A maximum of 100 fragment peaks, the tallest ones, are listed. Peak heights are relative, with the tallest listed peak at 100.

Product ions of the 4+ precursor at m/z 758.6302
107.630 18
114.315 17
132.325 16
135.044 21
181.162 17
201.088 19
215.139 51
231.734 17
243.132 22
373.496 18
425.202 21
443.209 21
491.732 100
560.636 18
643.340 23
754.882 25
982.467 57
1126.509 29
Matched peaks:
y9	982.467
y9^2	491.732
y11 +GS	1126.509
b2 +EL	243.132
b4 +EA	443.209
b6 +VT	643.340
b4-H2O	425.202
a2	215.139
internal EA	201.088
Rank 1: ELEAVTTDGHKVELVGNIGSPNDTDGVHK
How sure: 60%
Other contenders: n/a

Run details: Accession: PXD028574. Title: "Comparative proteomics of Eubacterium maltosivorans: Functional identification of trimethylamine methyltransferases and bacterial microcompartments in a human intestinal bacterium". Sample source (organism): Eubacterium maltosivorans. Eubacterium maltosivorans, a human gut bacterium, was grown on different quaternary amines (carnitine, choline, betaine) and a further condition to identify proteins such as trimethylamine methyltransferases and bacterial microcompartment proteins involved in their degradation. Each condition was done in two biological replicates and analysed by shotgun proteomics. The sample: material: cells; medium: basal medium with 2.5 g/L peptone and 2.5 g/L yeast extract; treatment: betaine; dose: 20 mM; time: late exponential phase. The protease used was trypsin. MS2 spectra: HCD, acquired on Orbitrap Exploris 480.